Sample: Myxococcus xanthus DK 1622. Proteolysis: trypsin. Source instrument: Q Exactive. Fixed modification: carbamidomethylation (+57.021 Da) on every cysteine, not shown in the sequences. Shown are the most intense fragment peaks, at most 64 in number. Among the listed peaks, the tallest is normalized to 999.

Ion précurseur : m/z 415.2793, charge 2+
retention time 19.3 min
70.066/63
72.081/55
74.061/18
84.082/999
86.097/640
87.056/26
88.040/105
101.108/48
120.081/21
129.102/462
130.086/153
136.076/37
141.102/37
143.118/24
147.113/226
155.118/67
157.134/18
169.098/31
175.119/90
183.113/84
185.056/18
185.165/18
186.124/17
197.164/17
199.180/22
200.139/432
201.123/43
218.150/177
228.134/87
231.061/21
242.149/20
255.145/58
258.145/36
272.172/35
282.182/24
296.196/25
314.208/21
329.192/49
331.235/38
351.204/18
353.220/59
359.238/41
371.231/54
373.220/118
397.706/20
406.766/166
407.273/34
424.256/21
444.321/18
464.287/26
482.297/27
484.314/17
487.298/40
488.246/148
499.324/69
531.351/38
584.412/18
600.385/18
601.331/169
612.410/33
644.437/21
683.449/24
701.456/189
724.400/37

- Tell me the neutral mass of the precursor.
  First m/z − 1.00728, then × 2: 828.544 Da.

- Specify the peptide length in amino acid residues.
  8 residues in total.

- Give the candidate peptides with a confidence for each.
  KGLSLIAK, probability 99%

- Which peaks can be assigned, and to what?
  84.08,imm(K-NH3)
86.10,imm(L/I)
101.11,a1
129.10,y1-H2O
130.09,y1-NH3
147.11,y1
169.10,b2-NH3
186.12,b2
200.14,y2-H2O
201.12,y2-NH3
218.15,y2
258.15,int(GLS)
282.18,b3-NH3
314.21,y3-NH3
331.24,y3
371.23,int(GLSL)
406.77,precursor-NH3(2+)
444.32,y4
482.30,b5-NH3
499.32,b5
531.35,y5
584.41,a6
612.41,b6
644.44,y6
683.45,b7
701.46,y7

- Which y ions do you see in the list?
  y1, y2, y3, y4, y5, y6 and y7.

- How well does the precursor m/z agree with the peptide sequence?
  Calc. m/z 415.2789, error +0.9 ppm.

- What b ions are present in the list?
  b2, b5, b6 and b7.

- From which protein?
  Acyltransferase domain protein (MXAN_6017, Q1CZM1), residues 140 to 147.